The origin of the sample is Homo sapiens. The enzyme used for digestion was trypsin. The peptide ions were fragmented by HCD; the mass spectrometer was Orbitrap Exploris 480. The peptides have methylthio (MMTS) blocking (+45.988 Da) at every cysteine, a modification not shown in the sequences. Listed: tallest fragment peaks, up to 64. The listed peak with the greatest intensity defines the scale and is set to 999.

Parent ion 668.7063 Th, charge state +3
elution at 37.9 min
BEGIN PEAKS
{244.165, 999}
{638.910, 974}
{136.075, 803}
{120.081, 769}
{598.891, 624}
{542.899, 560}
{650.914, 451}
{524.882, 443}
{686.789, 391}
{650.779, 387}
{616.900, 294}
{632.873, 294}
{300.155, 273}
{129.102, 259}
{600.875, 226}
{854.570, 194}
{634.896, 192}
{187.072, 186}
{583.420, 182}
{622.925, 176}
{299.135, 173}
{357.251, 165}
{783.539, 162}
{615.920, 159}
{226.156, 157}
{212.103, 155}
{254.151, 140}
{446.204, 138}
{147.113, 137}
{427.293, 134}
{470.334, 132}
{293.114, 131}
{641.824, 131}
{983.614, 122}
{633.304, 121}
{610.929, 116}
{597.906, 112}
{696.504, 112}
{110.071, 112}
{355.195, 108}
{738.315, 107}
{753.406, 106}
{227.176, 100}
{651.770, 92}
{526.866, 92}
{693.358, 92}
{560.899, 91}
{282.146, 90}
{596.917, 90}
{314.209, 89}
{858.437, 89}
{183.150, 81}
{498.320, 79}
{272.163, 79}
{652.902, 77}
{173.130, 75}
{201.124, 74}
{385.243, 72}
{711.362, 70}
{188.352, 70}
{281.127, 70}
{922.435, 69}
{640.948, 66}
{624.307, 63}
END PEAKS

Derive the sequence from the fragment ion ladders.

With m/z 668.7063 and charge 3+, the precursor has a neutral mass of 2003.097 Da.

y ions, from the C-terminus, starting at water plus a proton (19.018):
y1 147.113: +128.095 = K
y2 244.165: +97.052 = P
y3 357.251: +113.086 = L/I
y4 470.334: +113.083 = L/I
y5 583.420: +113.086 = L/I
y6 696.504: +113.084 = L/I
y7 783.539: +87.035 = S
y8 854.570: +71.031 = A
y9 983.614: +129.044 = E
Step from the final y ion to the whole peptide (MH+): 1020.49 = a stretch of undetermined residues

b series, reading in from the N-terminus, initial value a proton (1.007):
b 187.072: +186.065 = a gap (could be W, or A + D, or E + G, in either order)
b 300.155: +113.083 = L/I
b 711.362: +411.207 = a stretch of undetermined residues
b 858.437: +147.075 = F

From b 858.437, y 983.614 and the neutral mass: 163.06 = Y

That gives [gap 186.065]L[gap 411.207]FYEASLLLLPK; these steps do not settle the rest. Any L could be I.

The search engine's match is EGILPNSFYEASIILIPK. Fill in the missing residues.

186.065: EG, 186.064 by calculation
411.207: LPNS, 411.212 by calculation
Total: 2003.098 Da calculated, 2003.097 Da from the precursor.

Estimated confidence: secure
Annotation: 120.081 is imm F, 129.102 is y1-H2O, 136.075 is imm Y, 147.113 is y1, 187.072 is b2, 226.156 is y2-H2O, 244.165 is y2, 272.163 is a3, 281.127 is internal PNS-H2O, 282.146 is b3-H2O, 299.135 is internal PNS, 300.155 is b3, 314.209 is internal SII, 357.251 is y3, 385.243 is internal ASII, 427.293 is internal SIIL, 446.204 is internal PNSF, 470.334 is y4, 583.420 is y5, 693.358 is b7-H2O, 696.504 is y6, 711.362 is b7, 738.315 is internal PNSFYE, 783.539 is y7, 854.570 is y8, 858.437 is b8, 983.614 is y9